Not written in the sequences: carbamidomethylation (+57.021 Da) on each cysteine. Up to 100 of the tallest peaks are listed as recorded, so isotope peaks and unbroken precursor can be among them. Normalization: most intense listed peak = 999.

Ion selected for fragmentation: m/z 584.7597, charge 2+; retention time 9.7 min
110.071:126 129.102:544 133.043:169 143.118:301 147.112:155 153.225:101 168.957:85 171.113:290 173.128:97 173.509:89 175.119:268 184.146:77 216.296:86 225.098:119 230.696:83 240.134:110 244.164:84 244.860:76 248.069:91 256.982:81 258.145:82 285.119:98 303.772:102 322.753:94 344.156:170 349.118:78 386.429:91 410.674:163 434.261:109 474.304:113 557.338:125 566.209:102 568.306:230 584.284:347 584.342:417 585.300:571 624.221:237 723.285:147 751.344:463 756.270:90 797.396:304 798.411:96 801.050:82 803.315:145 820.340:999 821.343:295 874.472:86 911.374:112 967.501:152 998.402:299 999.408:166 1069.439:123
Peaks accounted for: y1 +K 147.112, y4 +TSV 434.261, y7 +SDD 751.344, y8 +C 911.374, y9 +S 998.402, y10 +A 1069.439, b2 +VA 171.113, b3 +S 258.145, y1-18 129.102, b3-18 240.134, a2 143.118, immonium C(cam) 133.043, y9 M+1 999.408
Peptide: VASCSDDTSVK (0.99)
Modified residues: only the fixed ones
Intensity explained: 30%
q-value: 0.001
Measured neutral mass: 1167.505 Da
Likely also present: NSM(ox)PVCECR (2+), giving y1 175.119, b3 349.118, y4 624.221, y5 723.285, y6 820.340

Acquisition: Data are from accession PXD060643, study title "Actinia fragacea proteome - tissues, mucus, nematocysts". Sample from Actinia fragacea. Conditions of this sample: material: nematocysts; extract: SDT buffer protein extract, trypsin digest. Enzyme: trypsin. Instrument = Q Exactive HF.